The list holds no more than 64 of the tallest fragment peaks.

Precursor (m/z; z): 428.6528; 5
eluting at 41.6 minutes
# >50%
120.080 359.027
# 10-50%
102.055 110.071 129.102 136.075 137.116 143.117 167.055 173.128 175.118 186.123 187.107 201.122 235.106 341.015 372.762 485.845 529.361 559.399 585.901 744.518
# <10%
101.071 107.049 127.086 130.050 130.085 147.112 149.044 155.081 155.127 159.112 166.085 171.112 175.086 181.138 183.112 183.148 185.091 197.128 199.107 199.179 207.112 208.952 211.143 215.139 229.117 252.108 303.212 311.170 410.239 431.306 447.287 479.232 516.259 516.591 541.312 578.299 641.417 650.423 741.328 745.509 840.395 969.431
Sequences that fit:
1. DFNHINVELSLLGKKKKR 0.99
Mods: none | Elemental formula: C96H163N29O26 | Calculated monoisotopic mass: 2138.2324 Da | Mass error: -2.2 ppm | Explained intensity: 39% | Cleavages seen: 10 of 17 | Taxon: Homo sapiens | Stretches of unproven order: D1-N6, G13-K14
Ion assignments: 120.080 (immonium F), 529.361 (y9 2+), 372.762 (y6 2+), 235.106 (a2), 102.055 (immonium E), 175.118 (y1), 110.071 (immonium H), 485.845 (y8 2+), 585.901 (y10 2+), 559.399 (y4), 744.518 (y6), 479.232 (internal NHIN), 969.431 (b8), 650.423 (y11 2+), 431.306 (y3), 741.328 (b6), 641.417 (y11-H2O 2+), 303.212 (y2), 840.395 (b7)

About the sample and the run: The analysed material came from Homo sapiens. The sample: material: cell lysate; method: SILAC, Q Exactive; silac pair: MCF-10A vs MCF-7. Cleavage enzyme: trypsin. Fragmentation = HCD.